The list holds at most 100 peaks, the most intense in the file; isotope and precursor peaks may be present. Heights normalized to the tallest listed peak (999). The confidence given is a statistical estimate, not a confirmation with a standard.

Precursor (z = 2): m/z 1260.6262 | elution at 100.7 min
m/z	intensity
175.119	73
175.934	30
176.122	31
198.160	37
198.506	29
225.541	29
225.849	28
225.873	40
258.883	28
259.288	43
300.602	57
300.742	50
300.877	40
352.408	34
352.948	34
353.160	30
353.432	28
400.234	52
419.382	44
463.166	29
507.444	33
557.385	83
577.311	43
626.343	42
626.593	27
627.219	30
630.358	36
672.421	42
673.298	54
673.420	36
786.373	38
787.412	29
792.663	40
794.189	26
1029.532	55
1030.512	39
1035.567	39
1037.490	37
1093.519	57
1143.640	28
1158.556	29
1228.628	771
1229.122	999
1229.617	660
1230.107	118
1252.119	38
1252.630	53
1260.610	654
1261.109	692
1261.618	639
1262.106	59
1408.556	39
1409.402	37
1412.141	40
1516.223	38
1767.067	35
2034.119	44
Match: (pyro)-QM(ox)GFPLIYVEAEQVEDDRLLR
Certainty: strong
Competing matches: none close
PTMs: cyclisation to pyroglutamate on the N-terminus and oxidation on M2
Calculated monoisotopic mass: 2519.2366 Da
Mass error: +0.5 ppm
Matched intensity: 46%
Cleavages seen: 6 of 20
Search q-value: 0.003
Source protein: Puromycin-sensitive aminopeptidase (NPEPPS, P55786)
Position in protein: 500-520
Peak labels: 175.119 y1, 463.166 b4, 557.385 y4, 672.421 y5, 673.298 b6, 673.420 y5 M+1, 786.373 b7, 1029.532 y17 2+, 1030.512 b9-H2O, 1228.628 precursor-CH4SO 2+, 1229.122 precursor-CH4SO 2+ M+1, 1229.617 precursor-CH4SO 2+ M+2, 1252.119 precursor-NH3 2+, 1252.630 precursor-NH3 2+ M+1

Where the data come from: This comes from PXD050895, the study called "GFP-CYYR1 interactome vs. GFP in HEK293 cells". Sample from Homo sapiens. Protein cleavage by trypsin. Note that the data were acquired on Q Exactive HF-X with HCD fragmentation.